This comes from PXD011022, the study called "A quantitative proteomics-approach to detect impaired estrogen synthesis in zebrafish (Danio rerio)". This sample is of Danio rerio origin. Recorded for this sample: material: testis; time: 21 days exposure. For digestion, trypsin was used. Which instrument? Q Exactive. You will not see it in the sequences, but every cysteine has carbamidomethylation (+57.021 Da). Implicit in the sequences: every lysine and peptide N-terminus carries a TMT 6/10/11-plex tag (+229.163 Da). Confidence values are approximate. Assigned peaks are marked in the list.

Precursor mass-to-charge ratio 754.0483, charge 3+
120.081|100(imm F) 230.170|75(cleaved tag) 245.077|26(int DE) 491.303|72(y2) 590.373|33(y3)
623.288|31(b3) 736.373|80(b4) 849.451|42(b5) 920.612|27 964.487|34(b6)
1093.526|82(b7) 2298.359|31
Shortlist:
1) YDDLIDEFMEAVVDK, probability 99%
Mods: only the fixed ones
Calculated monoisotopic mass: 2259.1386 Da
Mass error: -6.9 ppm
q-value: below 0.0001
Protein match: NAD-dependent malic enzyme, mitochondrial isoform X1 (me2, A0AC58JIG3)
Protein positions: 231-245
Precursor neutral mass: 2259.123 Da
Order not shown by the fragments: Y1-D3, F8-V12, D14-K15